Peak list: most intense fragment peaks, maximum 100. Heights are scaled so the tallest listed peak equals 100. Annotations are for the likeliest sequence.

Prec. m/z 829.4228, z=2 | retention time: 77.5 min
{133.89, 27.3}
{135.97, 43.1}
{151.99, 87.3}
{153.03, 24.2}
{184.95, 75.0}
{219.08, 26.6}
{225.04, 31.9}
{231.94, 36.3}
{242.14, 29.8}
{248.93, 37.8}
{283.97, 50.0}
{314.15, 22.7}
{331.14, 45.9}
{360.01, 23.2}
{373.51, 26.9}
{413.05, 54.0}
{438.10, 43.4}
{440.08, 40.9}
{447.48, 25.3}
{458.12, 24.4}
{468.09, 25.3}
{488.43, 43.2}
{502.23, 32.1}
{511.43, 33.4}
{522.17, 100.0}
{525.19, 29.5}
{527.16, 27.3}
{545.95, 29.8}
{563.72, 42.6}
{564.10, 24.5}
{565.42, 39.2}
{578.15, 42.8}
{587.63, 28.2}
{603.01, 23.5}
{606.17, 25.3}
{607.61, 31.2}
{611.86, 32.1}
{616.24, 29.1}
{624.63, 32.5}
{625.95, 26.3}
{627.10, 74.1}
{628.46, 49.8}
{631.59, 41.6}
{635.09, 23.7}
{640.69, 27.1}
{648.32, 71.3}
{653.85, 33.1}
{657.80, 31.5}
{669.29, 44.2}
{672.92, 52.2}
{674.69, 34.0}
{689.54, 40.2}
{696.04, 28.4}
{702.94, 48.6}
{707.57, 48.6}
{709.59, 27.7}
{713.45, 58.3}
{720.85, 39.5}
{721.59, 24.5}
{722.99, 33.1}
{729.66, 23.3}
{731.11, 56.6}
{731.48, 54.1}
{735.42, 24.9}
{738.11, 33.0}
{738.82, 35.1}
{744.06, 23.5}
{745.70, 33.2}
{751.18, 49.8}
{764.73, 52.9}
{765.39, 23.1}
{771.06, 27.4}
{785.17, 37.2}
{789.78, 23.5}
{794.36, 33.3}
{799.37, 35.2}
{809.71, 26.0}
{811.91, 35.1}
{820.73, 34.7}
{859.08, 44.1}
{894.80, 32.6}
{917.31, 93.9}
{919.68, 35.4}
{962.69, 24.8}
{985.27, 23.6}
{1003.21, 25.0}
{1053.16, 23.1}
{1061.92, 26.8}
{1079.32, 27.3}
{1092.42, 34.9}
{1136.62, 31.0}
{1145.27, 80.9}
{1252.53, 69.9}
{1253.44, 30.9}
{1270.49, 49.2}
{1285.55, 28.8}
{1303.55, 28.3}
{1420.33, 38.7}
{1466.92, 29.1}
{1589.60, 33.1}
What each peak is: 616.24 = y6 | 731.11 = y7 +D | 917.31 = y9 +SV | 1145.27 = y11 +EV | 1303.55 = y13 +TG | 184.95 = b2 +AL | 283.97 = b3 +V | 438.10 = b5-H2O
Leading candidate: ALVATGEVSVDGAPESR, secure, 99%
PTMs: none
Elemental formula: C69H116N20O27
Calculated monoisotopic mass: 1656.8319 Da
Mass error: -0.5 ppm
Bond coverage: 7 of 16
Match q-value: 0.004
Protein: RNA-binding S4 domain-containing protein (H16_A2785, Q0K807)
Taxon: Cupriavidus necator
Precursor neutral mass: 1656.831 Da

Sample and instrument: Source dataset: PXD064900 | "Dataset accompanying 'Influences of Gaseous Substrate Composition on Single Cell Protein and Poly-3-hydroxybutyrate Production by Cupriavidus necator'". organism=Cupriavidus necator H16. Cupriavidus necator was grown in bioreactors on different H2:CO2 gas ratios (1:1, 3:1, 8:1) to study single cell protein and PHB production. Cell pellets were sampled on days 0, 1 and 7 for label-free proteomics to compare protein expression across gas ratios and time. Proteins were proteolysed with trypsin. Acquired on Orbitrap Fusion Lumos. Fragment m/z values are accurate only to about 0.5.